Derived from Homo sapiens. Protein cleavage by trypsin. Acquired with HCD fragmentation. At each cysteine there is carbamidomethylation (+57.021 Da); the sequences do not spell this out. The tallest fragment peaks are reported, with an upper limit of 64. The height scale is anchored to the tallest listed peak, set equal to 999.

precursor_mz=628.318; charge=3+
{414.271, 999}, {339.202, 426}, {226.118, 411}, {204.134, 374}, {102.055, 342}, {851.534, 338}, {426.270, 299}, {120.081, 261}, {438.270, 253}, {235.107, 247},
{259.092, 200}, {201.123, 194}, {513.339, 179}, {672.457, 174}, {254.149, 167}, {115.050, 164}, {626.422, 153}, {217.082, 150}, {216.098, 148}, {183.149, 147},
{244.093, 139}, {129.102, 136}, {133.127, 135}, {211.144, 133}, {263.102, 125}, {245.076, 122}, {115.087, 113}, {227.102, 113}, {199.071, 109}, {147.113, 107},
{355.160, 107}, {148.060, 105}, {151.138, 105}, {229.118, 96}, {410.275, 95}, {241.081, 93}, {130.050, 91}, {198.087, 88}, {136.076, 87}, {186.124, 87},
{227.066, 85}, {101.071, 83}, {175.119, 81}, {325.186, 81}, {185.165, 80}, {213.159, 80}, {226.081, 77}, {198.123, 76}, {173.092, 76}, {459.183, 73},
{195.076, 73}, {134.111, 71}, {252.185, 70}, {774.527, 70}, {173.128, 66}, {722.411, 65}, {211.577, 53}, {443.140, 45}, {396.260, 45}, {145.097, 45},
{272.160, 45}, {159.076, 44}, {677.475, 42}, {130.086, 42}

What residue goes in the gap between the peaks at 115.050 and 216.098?
Gap: 101.048 | Match: threonine (T) | Residue mass: 101.048

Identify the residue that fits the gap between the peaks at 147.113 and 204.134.
A residue mass of 57.021, that of glycine (G), matches the observed gap of 57.021.

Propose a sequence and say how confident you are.
[+43.0058]-ATNESEDEIPQLVPIGK (99%)

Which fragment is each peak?
Imm-Q 101.07
Imm-E 102.06
b(1) 115.05
y(1)-18 129.10
y(1)-17 130.09
y(1) 147.11
y(2)-18 186.12
b(2)-18 198.09
y(2) 204.13
b(2) 216.10
int(IPQ) 339.20
y(4)-18 396.26
y(4) 414.27
y(8)(2+) 426.27
int(PQLV) 438.27
b(4) 459.18
y(5) 513.34
y(6) 626.42
y(8) 851.53

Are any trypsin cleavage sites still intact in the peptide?
Missed sites: 0.

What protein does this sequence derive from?
Ribosomal L1 domain-containing protein 1 (RSL1D1, O76021), residues 357 to 373.

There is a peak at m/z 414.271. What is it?
The m/z 414.271 peak is y(4), meaning the last 4 residues (PIGK), charge 1+.